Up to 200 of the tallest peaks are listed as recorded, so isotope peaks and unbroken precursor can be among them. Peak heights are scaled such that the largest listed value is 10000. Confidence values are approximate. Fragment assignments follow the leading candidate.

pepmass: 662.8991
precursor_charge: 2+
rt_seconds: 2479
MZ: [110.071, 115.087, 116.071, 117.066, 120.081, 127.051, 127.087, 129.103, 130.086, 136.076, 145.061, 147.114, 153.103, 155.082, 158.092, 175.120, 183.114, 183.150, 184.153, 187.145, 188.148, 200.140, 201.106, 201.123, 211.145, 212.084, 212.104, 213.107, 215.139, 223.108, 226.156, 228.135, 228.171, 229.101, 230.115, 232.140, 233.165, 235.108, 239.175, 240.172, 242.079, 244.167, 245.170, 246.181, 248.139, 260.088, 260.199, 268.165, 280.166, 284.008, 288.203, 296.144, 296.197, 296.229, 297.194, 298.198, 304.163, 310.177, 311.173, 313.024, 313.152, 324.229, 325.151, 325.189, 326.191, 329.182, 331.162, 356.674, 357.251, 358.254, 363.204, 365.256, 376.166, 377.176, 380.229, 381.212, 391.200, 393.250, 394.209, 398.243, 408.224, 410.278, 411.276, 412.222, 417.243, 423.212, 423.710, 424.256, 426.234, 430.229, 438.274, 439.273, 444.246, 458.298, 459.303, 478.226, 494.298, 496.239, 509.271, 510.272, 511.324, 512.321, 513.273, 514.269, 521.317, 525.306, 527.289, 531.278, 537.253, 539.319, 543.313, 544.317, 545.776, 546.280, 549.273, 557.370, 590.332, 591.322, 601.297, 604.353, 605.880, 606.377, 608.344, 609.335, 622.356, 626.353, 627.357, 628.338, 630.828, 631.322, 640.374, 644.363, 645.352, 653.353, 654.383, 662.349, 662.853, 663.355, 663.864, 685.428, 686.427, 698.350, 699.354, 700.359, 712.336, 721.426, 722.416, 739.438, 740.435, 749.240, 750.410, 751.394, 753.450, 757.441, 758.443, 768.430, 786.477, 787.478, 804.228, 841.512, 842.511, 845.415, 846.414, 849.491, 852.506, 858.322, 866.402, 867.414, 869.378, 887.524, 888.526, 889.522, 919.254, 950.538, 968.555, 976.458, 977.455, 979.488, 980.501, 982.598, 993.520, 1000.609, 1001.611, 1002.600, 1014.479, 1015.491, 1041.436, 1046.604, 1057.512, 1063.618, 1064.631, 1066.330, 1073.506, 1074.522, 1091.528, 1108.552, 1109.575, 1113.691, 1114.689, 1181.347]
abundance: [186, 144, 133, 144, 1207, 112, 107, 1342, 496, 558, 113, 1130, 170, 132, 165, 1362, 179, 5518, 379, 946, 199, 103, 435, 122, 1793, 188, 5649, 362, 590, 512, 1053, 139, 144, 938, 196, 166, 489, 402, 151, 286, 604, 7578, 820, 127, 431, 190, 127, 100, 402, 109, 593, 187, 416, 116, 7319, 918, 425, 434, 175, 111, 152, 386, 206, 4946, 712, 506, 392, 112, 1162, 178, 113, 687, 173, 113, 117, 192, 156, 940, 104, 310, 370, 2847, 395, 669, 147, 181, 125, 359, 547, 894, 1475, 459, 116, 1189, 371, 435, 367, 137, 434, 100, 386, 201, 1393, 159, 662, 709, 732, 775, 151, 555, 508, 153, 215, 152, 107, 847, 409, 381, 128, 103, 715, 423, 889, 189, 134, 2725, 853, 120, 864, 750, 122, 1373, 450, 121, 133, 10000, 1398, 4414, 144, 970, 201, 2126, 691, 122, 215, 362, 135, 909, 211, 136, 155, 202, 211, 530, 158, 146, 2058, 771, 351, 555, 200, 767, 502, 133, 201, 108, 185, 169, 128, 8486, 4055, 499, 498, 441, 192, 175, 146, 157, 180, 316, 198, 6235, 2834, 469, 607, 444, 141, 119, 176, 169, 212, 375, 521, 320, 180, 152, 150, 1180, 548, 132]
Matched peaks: 147.114 y1, 244.167 y2, 357.251 y3, 458.298 y4, 557.370 y5, 685.428 y6, 786.477 y7, 887.524 y8, 1000.609 y9, 1113.691 y10, 605.880 y11^2, 212.104 b3, 325.189 b4, 438.274 b5, 539.319 b6, 640.374 b7, 768.430 b8, 968.555 b10, 129.103 y1-H2O, 130.086 y1-NH3, 226.156 y2-H2O, 982.598 y9-H2O, 622.356 b7-H2O, 849.491 b9-H2O, 950.538 b10-H2O, 1063.618 b11-H2O, 297.194 a4, 410.278 a5, 511.324 a6, 740.435 a8, 654.383 precursor-NH3^2, 127.087 int. GP-CO, 155.082 int. GP, 183.114 int. VT-H2O, 183.150 int. PI-CO, 187.145 int. IT-CO, 200.140 int. QV-CO, 201.123 int. VT, 211.145 int. PI, 215.139 int. IT, 228.135 int. QV, 230.115 int. TQ, 268.165 int. GPI, 311.173 int. TQV-H2O, 313.152 int. TTQ-H2O, 324.229 int. PII, 329.182 int. TQV, 331.162 int. TTQ, 430.229 int. TTQV, 444.246 int. ITTQ, 184.153 int. PI-CO M+1, 188.148 int. IT-CO M+1, 213.107 b3 M+1, 245.170 y2 M+1, 298.198 a4 M+1, 326.191 b4 M+1, 358.254 y3 M+1, 439.273 b5 M+1, 459.303 y4 M+1, 606.377 y11^2 M+1, 686.427 y6 M+1, 787.478 y7 M+1, 888.526 y8 M+1, 889.522 y8 M+2, 1001.611 y9 M+1, 1064.631 b11-H2O M+1, 1114.689 y10 M+1
Proposed peptide: GGPIITTQVTIPK (99%)
Modified residues: none; Formula: C60H105N15O18; Calculated mass: 1323.7762 Da; Explained intensity: 57%; From protein: Heterogeneous nuclear ribonucleoprotein K (HNRNPK, P61978); Location: 384-396

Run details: In terms of species, the sample is from Homo sapiens. Fragmentation: HCD.